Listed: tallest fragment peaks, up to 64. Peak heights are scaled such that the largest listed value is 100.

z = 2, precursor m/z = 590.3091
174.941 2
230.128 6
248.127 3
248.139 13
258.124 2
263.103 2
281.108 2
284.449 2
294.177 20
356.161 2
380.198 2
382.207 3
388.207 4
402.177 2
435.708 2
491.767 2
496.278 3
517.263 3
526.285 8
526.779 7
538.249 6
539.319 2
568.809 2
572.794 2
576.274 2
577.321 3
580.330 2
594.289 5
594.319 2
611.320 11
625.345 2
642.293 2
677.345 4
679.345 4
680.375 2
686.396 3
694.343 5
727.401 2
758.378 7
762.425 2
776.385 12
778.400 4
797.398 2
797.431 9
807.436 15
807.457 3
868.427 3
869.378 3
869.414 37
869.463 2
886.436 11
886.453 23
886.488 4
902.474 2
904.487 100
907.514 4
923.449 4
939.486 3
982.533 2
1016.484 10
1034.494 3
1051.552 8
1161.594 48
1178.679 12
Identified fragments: a2 at 248.139, b2-H2O at 258.124, DF internal at 263.103, y2 at 294.177, b3-NH3 at 356.161, b8++ at 517.263, y8++ at 526.285, y4 at 538.249, b5-NH3 at 625.345, y5 at 694.343, PIREDF internal at 758.378, y6 at 807.436, b7-H2O at 868.427, b7-NH3 at 869.414, b7 at 886.436, y7-H2O at 886.488, y7 at 904.487, b8-NH3 at 1016.484, y8 at 1051.552
Top hit: QFPIREDFK
Assignment confidence: 99%
PTMs: none; Error: -4.0 ppm; Intensity explained: 53%; Neutral mass: 1178.604 Da

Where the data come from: For digestion, trypsin was used.